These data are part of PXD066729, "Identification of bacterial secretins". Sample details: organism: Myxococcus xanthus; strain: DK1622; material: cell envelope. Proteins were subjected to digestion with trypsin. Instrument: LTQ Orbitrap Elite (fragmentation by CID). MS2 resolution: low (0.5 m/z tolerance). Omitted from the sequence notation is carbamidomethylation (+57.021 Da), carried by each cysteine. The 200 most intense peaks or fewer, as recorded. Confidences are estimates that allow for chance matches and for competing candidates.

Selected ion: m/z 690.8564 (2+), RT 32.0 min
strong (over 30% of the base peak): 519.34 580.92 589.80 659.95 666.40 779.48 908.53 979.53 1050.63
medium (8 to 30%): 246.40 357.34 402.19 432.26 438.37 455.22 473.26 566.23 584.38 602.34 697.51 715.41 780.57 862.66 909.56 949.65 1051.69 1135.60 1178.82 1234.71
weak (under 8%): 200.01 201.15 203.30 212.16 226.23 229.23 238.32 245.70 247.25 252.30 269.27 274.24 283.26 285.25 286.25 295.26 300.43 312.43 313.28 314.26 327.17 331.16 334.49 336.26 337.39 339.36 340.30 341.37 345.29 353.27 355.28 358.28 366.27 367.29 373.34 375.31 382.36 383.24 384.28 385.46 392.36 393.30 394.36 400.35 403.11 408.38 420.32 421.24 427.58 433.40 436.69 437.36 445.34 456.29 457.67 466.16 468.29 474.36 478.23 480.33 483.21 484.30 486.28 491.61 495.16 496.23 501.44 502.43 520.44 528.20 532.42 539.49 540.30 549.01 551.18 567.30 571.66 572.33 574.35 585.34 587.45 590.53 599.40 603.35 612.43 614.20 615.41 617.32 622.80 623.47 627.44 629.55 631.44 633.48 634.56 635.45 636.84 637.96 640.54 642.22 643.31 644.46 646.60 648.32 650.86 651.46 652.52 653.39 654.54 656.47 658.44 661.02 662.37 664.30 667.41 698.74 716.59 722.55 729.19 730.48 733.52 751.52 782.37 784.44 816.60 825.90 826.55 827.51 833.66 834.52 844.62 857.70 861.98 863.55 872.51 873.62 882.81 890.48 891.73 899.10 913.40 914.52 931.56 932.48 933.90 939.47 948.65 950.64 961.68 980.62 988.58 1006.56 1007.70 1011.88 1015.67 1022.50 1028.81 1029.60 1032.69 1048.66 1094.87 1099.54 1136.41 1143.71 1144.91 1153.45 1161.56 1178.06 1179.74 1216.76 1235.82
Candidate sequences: {"TTQAAELFSGEVK": "secure, 99%"}
PTMs: none
Molecular formula: C60H97N15O22
Intensity explained: 68%
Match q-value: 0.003
Source protein: General secretion pathway protein D (gspD, Q1D9E0)
Neutral mass: 1379.698 Da
Specificity: one end was not made by the enzyme
Stretches of unproven order: none
Fragment ions:
ion	m/z
y8	908.53
y11-H2O^2+	580.92
y7	779.48
y6	666.40
y9	979.53
y5	519.34
y10	1050.63
y11^2+	589.80
y4	432.26
b4	402.19
y11	1178.82
b6-H2O	584.38
b9	949.65
y8 iso1	909.56
b8	862.66
b6	602.34
b7	715.41
b5-H2O	455.22
b11	1135.60
b5	473.26
b12	1234.71
y10 iso1	1051.69
b7-H2O	697.51
y2	246.40
y3-H2O	357.34
y7 iso1	780.57
y9 iso1	980.62
y5 iso1	520.44
b4-H2O	384.28
b10	1006.56
b3-H2O	313.28
b9-H2O	931.56
y8-H2O	890.48
y11 iso1	1179.74
b3	331.16
y6 iso1	667.41
y3	375.31
y4 iso1	433.40
b5 iso1	474.36
b7 iso1	716.59
y2-NH3	229.23
b4-H2O iso1	385.46
b10-H2O	988.58
y10-H2O	1032.69
b4 iso1	403.11
b12 iso1	1235.82
b8 iso1	863.55
b10 iso1	1007.70
b9 iso1	950.64
b6 iso1	603.35
b11 iso1	1136.41